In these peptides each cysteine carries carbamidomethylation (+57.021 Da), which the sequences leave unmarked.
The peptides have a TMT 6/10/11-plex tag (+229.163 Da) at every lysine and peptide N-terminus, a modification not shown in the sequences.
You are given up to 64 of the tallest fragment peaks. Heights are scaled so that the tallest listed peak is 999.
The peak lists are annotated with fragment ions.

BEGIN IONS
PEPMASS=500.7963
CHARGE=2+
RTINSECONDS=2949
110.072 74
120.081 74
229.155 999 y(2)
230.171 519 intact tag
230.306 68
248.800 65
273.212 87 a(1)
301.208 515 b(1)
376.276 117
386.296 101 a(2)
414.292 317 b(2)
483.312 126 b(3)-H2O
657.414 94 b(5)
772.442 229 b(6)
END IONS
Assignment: AISVGDPL
ID confidence: firm, 99%
Modified residues: only the fixed ones
Molecular formula: C42[13C]4H78N9[15N]O14
Calculated monoisotopic mass: 999.5804 Da
Matched intensity: 88%
Bond coverage: 4 of 7
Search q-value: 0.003
Measured neutral mass: 999.578 Da
Peptide ends: one end was not made by the enzyme

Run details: Sample source (organism): Danio rerio. The sample: material: liver; time: 21 days exposure. Proteolysis was carried out with trypsin. The mass spectrometer was Q Exactive.